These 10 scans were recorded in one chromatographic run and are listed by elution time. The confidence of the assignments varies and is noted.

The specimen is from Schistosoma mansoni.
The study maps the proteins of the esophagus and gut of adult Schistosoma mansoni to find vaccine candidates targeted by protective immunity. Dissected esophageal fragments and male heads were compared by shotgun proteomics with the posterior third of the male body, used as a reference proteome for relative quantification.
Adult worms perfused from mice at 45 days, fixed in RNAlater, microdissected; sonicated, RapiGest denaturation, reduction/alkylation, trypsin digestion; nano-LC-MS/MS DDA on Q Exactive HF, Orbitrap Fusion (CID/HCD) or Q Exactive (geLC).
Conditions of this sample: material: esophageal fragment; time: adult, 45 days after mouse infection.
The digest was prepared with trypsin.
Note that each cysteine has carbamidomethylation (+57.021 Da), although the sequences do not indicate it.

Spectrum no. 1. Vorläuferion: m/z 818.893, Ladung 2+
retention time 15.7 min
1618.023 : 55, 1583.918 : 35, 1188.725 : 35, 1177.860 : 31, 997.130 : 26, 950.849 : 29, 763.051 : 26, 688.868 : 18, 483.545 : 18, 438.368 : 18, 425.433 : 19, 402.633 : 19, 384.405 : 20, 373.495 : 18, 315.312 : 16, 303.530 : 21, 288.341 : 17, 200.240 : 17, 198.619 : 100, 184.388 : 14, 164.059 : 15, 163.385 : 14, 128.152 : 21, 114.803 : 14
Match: no peptide assigned
Measured neutral mass: 1635.771 Da

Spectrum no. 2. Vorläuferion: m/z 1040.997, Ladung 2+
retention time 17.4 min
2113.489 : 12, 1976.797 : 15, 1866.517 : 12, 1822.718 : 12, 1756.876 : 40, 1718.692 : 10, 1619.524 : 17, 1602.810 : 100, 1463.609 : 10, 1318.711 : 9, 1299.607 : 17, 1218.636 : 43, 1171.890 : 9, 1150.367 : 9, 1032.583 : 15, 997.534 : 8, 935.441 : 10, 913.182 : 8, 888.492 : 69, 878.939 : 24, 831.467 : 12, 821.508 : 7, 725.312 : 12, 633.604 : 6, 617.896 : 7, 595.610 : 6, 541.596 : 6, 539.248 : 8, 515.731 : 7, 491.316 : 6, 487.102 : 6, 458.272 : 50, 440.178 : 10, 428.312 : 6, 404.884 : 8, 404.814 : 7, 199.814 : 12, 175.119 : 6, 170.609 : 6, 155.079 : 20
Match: unassigned
Measured neutral mass: 2079.979 Da

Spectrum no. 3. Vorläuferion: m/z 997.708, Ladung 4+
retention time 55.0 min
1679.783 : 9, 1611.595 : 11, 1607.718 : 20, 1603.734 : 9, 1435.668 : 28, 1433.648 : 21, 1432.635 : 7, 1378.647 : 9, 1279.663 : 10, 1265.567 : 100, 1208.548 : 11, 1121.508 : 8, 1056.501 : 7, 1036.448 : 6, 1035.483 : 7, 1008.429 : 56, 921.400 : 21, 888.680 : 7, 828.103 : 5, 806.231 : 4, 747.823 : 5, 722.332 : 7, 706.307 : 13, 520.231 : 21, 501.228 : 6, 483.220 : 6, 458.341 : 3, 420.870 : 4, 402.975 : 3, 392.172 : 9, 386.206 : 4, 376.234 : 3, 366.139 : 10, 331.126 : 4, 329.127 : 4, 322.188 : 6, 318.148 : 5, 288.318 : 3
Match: unidentified
Measured neutral mass: 3986.803 Da

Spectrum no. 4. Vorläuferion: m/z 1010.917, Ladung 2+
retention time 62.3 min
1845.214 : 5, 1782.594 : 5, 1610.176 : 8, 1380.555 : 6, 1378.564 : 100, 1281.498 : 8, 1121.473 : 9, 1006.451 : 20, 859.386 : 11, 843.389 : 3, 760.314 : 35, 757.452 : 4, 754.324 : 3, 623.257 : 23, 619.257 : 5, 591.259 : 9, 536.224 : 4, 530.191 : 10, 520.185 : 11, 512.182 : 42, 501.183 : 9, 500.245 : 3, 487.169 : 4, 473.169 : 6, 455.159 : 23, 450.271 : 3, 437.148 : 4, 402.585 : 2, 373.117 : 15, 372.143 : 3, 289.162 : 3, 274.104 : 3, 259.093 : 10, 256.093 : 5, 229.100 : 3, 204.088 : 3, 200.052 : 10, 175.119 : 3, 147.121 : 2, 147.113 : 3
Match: no peptide assigned
Measured neutral mass: 2019.819 Da

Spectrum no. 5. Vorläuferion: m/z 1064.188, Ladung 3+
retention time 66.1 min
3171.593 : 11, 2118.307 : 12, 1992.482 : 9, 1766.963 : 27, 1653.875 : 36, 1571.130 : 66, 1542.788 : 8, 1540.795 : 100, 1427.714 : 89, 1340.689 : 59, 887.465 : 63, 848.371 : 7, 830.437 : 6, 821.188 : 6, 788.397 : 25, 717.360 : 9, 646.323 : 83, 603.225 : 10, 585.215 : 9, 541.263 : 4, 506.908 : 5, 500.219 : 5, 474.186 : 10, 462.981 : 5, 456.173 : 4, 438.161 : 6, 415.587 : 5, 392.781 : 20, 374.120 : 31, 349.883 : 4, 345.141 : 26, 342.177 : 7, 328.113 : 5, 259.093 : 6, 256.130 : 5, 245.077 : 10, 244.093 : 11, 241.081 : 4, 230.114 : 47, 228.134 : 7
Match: no reliable match
Measured neutral mass: 3189.542 Da

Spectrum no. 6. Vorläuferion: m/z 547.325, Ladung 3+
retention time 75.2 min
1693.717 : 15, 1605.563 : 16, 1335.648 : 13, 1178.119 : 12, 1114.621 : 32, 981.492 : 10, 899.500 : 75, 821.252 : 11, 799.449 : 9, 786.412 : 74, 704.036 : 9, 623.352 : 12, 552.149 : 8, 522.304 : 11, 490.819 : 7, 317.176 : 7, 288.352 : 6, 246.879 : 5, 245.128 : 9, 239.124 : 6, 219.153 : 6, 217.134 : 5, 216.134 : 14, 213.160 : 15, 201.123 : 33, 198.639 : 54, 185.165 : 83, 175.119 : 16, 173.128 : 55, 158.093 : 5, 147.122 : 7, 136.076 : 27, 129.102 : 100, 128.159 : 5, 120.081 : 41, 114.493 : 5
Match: not identified
Measured neutral mass: 1638.953 Da

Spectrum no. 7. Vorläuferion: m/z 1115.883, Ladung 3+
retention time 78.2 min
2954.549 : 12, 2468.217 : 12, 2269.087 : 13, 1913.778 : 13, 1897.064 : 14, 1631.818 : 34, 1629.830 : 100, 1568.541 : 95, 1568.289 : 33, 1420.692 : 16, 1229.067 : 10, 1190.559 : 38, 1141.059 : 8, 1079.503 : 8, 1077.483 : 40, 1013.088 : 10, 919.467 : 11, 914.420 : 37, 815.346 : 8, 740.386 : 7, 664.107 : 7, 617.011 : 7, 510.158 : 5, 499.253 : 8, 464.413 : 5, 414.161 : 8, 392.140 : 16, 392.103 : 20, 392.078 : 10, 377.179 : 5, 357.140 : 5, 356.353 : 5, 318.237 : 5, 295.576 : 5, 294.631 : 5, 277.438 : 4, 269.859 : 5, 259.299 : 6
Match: VANHFDMVYLPGSDGIPINGETVYAYSLFR
Confidence: 0.60
Other contenders: anything else (prob. 0.40)
Measured neutral mass: 3344.627 Da
Assigned peaks:
| m/z | ion |
|---|---|
| 919.467 | y7 |
| 1629.830 | y14 |
| 815.346 | b7 |
| 914.420 | b8 |
| 1077.483 | b9 |
| 1190.559 | b10 |
| 357.140 | int PGSD |
| 414.161 | int PGSDG |

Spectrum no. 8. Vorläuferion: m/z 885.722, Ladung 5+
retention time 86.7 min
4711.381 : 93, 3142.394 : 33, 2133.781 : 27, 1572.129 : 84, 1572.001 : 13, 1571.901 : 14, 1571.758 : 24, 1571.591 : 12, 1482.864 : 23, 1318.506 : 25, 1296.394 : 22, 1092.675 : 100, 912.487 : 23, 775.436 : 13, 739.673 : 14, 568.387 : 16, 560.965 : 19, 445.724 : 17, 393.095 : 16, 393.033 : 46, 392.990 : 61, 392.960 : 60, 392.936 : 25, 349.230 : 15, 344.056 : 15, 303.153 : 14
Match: no confident match
Measured neutral mass: 4423.574 Da

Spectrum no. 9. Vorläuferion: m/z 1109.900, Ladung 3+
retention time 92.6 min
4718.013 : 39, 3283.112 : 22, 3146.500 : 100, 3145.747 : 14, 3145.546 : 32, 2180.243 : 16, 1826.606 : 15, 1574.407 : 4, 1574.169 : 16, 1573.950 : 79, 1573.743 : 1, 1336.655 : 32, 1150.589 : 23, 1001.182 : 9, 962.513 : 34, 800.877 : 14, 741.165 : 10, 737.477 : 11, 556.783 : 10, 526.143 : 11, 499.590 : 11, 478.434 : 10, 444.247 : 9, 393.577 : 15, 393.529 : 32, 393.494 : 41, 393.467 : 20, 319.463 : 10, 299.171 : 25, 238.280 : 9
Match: AINIPANIDVLLCEQEVVADSTPAFEMVLR
Confidence: 0.60
Other contenders: anything else (prob. 0.40)
Measured neutral mass: 3326.678 Da
Assigned peaks:
| m/z | ion |
|---|---|
| 962.513 | y8 |
| 1150.589 | y10 |
| 1336.655 | y12 |
| 299.171 | b3 |

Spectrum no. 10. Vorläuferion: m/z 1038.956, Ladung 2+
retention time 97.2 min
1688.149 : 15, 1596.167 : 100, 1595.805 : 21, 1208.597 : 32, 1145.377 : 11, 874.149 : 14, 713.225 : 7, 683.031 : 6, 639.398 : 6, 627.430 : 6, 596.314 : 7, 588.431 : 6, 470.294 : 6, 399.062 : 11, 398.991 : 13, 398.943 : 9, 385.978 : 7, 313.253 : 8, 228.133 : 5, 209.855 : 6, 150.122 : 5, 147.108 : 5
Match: no confident match
Measured neutral mass: 2075.897 Da